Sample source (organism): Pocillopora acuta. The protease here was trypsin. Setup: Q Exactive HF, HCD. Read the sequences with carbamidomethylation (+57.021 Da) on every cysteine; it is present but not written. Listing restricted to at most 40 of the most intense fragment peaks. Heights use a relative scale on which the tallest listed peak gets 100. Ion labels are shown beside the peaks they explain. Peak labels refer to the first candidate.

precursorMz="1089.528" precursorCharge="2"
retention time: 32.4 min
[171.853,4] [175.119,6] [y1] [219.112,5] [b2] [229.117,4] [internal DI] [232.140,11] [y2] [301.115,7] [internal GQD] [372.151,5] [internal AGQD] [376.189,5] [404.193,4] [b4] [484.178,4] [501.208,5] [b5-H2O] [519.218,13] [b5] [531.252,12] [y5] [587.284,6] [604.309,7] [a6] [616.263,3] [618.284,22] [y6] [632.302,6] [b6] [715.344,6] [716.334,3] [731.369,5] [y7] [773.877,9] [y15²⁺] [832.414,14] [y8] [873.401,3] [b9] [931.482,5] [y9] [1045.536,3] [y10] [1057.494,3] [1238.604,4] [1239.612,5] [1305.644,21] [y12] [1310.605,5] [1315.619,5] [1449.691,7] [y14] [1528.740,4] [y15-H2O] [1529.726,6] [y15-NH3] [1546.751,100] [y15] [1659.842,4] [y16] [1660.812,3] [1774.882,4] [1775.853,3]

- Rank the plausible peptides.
  FAGQDIPGSPYNVTISPSDGR (firm, 99%)